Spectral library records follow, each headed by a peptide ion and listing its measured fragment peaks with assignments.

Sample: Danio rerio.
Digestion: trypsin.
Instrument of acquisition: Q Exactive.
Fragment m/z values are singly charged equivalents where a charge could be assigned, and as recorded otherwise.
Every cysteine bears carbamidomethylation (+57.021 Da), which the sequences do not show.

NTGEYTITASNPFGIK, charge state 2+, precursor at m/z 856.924
productMz 102.055 height 13 id imm. E
productMz 120.081 height 22 id imm. F
productMz 129.102 height 24 id y1-18
productMz 130.086 height 12 id y1-17
productMz 136.076 height 84 id imm. Y
productMz 147.113 height 25 id y1
productMz 171.076 height 15
productMz 188.103 height 26 id a2
productMz 200.139 height 13
productMz 202.082 height 31 id SN internal
productMz 216.098 height 72 id b2
productMz 228.135 height 14
productMz 271.104 height 31
productMz 288.116 height 16
productMz 317.219 height 13 id y3
productMz 326.144 height 17
productMz 342.061 height 10
productMz 384.151 height 10 id b4-18
productMz 402.162 height 22 id b4
productMz 425.213 height 11
productMz 434.165 height 12
productMz 554.291 height 9
productMz 561.338 height 48 id y5
productMz 571.319 height 100
productMz 762.418 height 20 id y7
productMz 833.453 height 25 id y8
productMz 839.418 height 10
productMz 868.455 height 11
productMz 934.500 height 94 id y9
productMz 1015.512 height 19
productMz 1047.586 height 27 id y10
productMz 1048.576 height 12
productMz 1114.581 height 18
productMz 1121.489 height 14
productMz 1148.631 height 36 id y11
productMz 1149.614 height 13
productMz 1311.691 height 18 id y12
productMz 1312.677 height 11
productMz 1497.750 height 12 id y14
productMz 1976.016 height 16
Chance of being right: 99%